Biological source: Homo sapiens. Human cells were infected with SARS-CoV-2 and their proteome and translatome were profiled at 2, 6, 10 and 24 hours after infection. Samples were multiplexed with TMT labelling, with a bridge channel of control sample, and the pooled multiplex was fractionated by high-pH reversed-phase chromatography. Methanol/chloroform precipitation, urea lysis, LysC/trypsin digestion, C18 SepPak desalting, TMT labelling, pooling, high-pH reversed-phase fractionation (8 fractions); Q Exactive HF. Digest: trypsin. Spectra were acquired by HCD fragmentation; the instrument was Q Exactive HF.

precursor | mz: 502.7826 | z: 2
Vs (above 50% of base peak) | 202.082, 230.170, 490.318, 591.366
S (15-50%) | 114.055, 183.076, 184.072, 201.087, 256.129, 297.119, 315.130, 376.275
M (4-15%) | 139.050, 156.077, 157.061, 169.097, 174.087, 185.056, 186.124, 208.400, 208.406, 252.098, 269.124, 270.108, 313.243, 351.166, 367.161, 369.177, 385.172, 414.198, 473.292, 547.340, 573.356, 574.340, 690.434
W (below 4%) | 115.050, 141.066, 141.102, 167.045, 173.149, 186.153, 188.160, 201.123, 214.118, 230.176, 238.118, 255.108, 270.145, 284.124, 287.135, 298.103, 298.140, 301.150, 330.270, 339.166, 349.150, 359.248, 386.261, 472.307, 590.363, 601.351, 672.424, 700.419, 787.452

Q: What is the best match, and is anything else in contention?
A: [+42.0106]-ASNVTNK[+229.1629]
Match confidence: high

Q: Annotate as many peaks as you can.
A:
114.055 → b1
174.087 → internal-SN-28
183.076 → b2-18
184.072 → internal-SN-18
186.124 → internal-NV-28
201.087 → b2
201.123 → internal-VT
202.082 → internal-SN
214.118 → internal-NV
230.170 → cleaved tag
287.135 → a3
297.119 → b3-18
298.103 → b3-17
301.150 → internal-SNV
315.130 → b3
359.248 → y1-17
376.275 → y1
414.198 → b4
472.307 → y2-18
473.292 → y2-17
490.318 → y2
573.356 → y3-18
574.340 → y3-17
591.366 → y3
672.424 → y4-18
690.434 → y4
787.452 → y5-17

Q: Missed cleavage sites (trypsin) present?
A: Zero.